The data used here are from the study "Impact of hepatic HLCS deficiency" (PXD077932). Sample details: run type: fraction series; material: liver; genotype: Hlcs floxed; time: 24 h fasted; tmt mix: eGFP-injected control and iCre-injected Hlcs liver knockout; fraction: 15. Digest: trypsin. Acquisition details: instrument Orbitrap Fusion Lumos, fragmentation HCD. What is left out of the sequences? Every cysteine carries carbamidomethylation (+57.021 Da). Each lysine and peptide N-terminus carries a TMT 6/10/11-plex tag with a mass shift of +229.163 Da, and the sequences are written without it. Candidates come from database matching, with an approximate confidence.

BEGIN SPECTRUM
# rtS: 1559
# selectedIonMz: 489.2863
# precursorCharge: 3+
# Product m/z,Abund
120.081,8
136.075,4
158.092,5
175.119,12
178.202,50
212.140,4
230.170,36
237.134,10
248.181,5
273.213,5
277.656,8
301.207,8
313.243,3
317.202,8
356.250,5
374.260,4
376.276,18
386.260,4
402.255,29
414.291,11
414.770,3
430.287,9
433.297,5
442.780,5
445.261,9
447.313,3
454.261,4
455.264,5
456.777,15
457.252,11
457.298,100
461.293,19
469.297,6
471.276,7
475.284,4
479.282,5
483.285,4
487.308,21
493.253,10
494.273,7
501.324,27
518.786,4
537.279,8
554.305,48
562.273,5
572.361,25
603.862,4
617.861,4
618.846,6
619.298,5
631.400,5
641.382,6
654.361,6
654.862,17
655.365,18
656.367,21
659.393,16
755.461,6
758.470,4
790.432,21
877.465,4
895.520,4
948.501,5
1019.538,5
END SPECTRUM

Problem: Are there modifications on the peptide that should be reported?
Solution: No modification to report.

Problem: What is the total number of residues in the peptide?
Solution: 12 residues long.

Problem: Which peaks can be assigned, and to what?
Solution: 175.119 is y1; 457.252 is y4; 554.305 is y5; 277.656 is y5(2+); 518.786 is y10(2+); 317.202 is b1; 430.287 is b2; 501.324 is b3; 572.361 is b4; 659.393 is b5; 456.777 is b7(2+); 617.861 is b10(2+); 158.092 is y1-NH3; 537.279 is y5-NH3; 790.432 is y7-NH3; 877.465 is y8-NH3; 948.501 is y9-NH3; 1019.538 is y10-NH3; 641.382 is b5-H2O; 895.520 is b7-NH3; 631.400 is a5; 483.285 is precursor-H2O(3+); 230.170 is whole tag

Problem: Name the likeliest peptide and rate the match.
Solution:
1. SLAASPRPPQGR | very strong, 99%

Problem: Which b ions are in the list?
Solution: b1, b2, b3, b4, b5, b7 and b10.